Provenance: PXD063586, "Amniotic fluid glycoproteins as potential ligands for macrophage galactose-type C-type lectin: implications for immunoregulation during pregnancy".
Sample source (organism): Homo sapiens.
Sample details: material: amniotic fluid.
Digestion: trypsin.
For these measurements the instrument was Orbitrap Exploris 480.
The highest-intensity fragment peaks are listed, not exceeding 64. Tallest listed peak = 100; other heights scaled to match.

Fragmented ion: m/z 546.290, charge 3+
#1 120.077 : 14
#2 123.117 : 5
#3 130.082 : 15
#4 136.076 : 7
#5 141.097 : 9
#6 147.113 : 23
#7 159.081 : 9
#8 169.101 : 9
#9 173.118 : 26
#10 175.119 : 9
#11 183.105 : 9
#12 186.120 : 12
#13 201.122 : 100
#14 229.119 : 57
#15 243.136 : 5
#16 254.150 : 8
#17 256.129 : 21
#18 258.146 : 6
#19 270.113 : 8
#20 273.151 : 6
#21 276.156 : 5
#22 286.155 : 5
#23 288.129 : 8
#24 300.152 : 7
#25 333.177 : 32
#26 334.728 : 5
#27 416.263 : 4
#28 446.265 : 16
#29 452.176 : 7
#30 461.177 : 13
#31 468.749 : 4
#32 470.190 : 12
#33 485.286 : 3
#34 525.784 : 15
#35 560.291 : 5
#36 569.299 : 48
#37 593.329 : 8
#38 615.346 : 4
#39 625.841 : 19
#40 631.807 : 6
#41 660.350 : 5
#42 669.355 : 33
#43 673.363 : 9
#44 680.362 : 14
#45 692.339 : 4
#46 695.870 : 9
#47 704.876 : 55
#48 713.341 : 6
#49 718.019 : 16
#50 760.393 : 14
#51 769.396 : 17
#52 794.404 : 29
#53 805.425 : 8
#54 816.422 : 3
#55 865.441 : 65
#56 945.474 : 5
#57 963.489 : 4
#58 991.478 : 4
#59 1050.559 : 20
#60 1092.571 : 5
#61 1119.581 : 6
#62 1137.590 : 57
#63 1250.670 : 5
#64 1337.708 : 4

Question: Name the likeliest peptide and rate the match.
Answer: VEASISK(cam)ANSFLGEK
Estimated confidence: 0.90
Runners-up: none close

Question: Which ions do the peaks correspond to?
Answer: 147.11 (y1) | 276.16 (y2) | 333.18 (y3) | 446.27 (y4) | 593.33 (y5) | 680.36 (y6) | 794.40 (y7) | 865.44 (y8) | 1050.56 (y9) | 525.78 (y9(2+)) | 1137.59 (y10) | 569.30 (y10(2+)) | 1250.67 (y11) | 625.84 (y11(2+)) | 1337.71 (y12) | 669.36 (y12(2+)) | 704.88 (y13(2+)) | 769.40 (y14(2+)) | 229.12 (b2) | 300.15 (b3) | 258.15 (y2-18) | 1119.58 (y10-18) | 560.29 (y10-18(2+)) | 660.35 (y12-18(2+)) | 695.87 (y13-18(2+)) | 760.39 (y14-18(2+)) | 201.12 (a2)